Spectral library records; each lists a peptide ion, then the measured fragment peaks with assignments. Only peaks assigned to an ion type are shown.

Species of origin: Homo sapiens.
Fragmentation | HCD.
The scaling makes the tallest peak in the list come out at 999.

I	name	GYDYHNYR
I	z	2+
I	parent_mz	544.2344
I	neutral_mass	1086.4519
88.040/19 (D immonium),
110.072/337 (H immonium),
112.087/22 (R-NH3 immonium),
136.076/922 (Y immonium),
175.119/185 (y1),
193.097/999 (a2),
221.091/261 (b2),
251.102/100 (int. YD-CO),
279.099/86 (int. YD),
295.145/375 (y4++),
301.129/77 (int. YH),
336.119/282 (b3),
338.181/121 (y2),
368.165/21 (y5-NH3++),
376.676/287 (y5++),
434.191/213 (y6++),
452.224/382 (y3),
515.723/63 (y7++),
535.227/53 (precursor-H2O++),
572.253/21 (y4-NH3),
589.283/508 (y4),
636.242/19 (b5),
750.284/20 (b6),
752.346/225 (y5),
850.343/26 (y6-NH3),
867.374/347 (y6)
Confidence: near certain

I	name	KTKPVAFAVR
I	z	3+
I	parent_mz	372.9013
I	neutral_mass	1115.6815
120.081/408 (F immonium),
158.092/70 (y1-NH3),
169.134/207 (int. PV-CO),
171.113/43 (b3-NH3++),
175.119/301 (y1),
191.118/163 (int. AF-CO),
197.129/69 (int. PV),
212.140/65 (b2-H2O),
213.124/25 (b2-NH3),
219.113/147 (int. AF),
230.151/134 (b2),
246.650/69 (y4++),
257.161/99 (y2-NH3),
268.166/65 (int. PVA),
274.187/185 (y2),
290.149/59 (int. AFA),
327.202/64 (int. TKP),
328.199/68 (y3-NH3),
341.219/81 (b3-NH3),
345.225/876 (y3),
358.245/75 (b3),
367.226/228 (precursor-NH3+++),
380.229/120 (y7++),
396.261/43 (int. KPVA),
444.277/21 (y8++),
475.267/58 (y4-NH3),
492.294/999 (y4),
554.369/22 (b5),
563.331/980 (y5),
608.380/40 (b6-NH3),
625.401/44 (b6),
662.398/127 (y6),
759.452/480 (y7)
Confidence: near certain

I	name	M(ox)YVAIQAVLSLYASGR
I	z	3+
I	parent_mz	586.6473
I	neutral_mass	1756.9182
101.071/236 (Q immonium),
136.076/710 (Y immonium),
143.118/176 (int. VA-CO),
158.092/204 (y1-NH3),
171.113/123 (int. VA),
173.129/228 (int. LS-CO),
175.119/852 (y1),
201.123/199 (int. LS),
311.105/177 (b2),
319.173/151 (y3),
390.209/284 (y4),
410.173/227 (b3),
481.211/300 (b4),
553.272/757 (y5),
594.296/230 (b5),
666.353/231 (y6),
722.349/153 (b6),
753.386/792 (y7),
776.363/182 (b7-NH3),
793.383/999 (b7),
866.472/501 (y8),
892.452/429 (b8)
Confidence: near certain

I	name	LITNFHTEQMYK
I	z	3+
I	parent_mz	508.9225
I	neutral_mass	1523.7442
110.072/231 (H immonium),
120.081/161 (F immonium),
129.102/323 (y1-H2O),
130.086/190 (y1-NH3),
136.076/350 (Y immonium),
147.113/352 (y1),
199.180/999 (a2),
216.098/293 (int. TN),
227.175/185 (b2),
285.134/35 (int. FH),
310.175/209 (y2),
441.215/73 (y3),
468.716/122 (y7++),
533.245/81 (y8-H2O++),
542.249/104 (y8++),
569.278/39 (y4),
590.761/29 (y9-NH3++),
599.271/91 (y9++),
640.790/135 (y10-H2O++),
649.795/406 (y10++),
697.332/39 (y11-H2O++),
698.315/77 (y5),
799.364/229 (y6),
936.421/188 (y7),
1083.481/68 (y8)
Confidence: near certain

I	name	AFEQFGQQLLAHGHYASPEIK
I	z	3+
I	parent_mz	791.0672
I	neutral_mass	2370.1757
191.117/903 (a2),
219.113/680 (b2),
260.196/404 (y2),
348.153/269 (b3),
476.213/235 (b4),
486.292/479 (y4),
573.328/184 (y5),
661.847/121 (y12++),
785.073/199 (precursor-H2O+++),
807.410/356 (y7),
874.957/622 (y16++),
875.455/999 (y16++ isotope),
939.981/120 (y17-NH3++),
948.485/852 (y17++),
1001.502/214 (y9),
1004.004/385 (y18-NH3++),
1012.512/260 (y18++),
1068.535/241 (y19-NH3++),
1077.039/313 (y19++),
1120.559/348 (y10-H2O),
1138.570/388 (y10),
1209.595/233 (y11),
1210.603/254 (y11 isotope)
Confidence: near certain